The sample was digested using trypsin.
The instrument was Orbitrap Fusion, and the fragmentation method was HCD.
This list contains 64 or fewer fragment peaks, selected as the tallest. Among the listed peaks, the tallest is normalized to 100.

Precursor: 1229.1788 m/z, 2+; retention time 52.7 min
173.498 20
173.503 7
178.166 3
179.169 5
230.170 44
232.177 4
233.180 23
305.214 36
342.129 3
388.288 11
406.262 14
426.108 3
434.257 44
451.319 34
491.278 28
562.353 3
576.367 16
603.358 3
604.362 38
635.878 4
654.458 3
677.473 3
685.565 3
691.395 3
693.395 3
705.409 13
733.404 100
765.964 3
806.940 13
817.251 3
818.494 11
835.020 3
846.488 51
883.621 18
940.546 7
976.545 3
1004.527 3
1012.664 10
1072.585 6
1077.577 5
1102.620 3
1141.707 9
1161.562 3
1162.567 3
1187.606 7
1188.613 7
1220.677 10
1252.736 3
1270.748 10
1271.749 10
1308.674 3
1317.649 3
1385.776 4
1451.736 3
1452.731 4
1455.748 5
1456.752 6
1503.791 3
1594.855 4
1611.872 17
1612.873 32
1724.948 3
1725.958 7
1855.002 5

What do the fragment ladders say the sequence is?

The precursor ion at m/z 1229.1788 carries charge 2+, so its neutral mass is 2456.343 Da.

We read the y series from the C-terminus, starting from water plus a proton (19.018):
y1 451.319: +432.301 = K(+304.21)
y2 883.621: +432.302 = K(+304.21)
y3 1012.664: +129.043 = E
y4 1141.707: +129.043 = E
y5 1270.748: +129.041 = E
y6 1385.776: +115.028 = D
y8 1611.872: +226.096 = a gap (could be E + P, in either order)
y9 1724.948: +113.076 = L/I
Last y ion to MH+: 732.40 = an unassigned stretch

b series | from N-terminus | start H+ (1.007):
b1 434.257: +433.250 = E with the terminal +304.21
b2 491.278: +57.021 = G
b3 604.362: +113.084 = L/I
b4 733.404: +129.042 = E
b5 846.488: +113.084 = L/I
b7 1072.585: +226.097 = a gap (could be E + P, in either order)
b8 1187.606: +115.021 = D

Combined: (tmtpro)-EGLEL<226.097>DEEEK(tmtpro)K(tmtpro). These steps give only the mass of each gap. L = Leu or Ile.

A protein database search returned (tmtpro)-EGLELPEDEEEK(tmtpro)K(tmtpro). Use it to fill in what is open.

Gap 226.097 -> PE (226.095)
The peptide's calculated mass is 2456.347 Da.

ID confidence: confident, 99%
Labelled peaks:
451.32 → y1
883.62 → y2
1012.66 → y3
1141.71 → y4
1270.75 → y5
1385.78 → y6
693.40 → y6^2+
1611.87 → y8
1724.95 → y9
434.26 → b1
491.28 → b2
604.36 → b3
733.40 → b4
846.49 → b5
1072.59 → b7
1187.61 → b8
1252.74 → y5-H2O
1594.86 → y8-NH3
406.26 → a1
576.37 → a3
705.41 → a4
818.49 → a5
342.13 → PED internal
562.35 → EK(tmtpro) internal
691.40 → EEK(tmtpro) internal
305.21 → intact tag
1188.61 → b8 isotope
1271.75 → y5 isotope
1612.87 → y8 isotope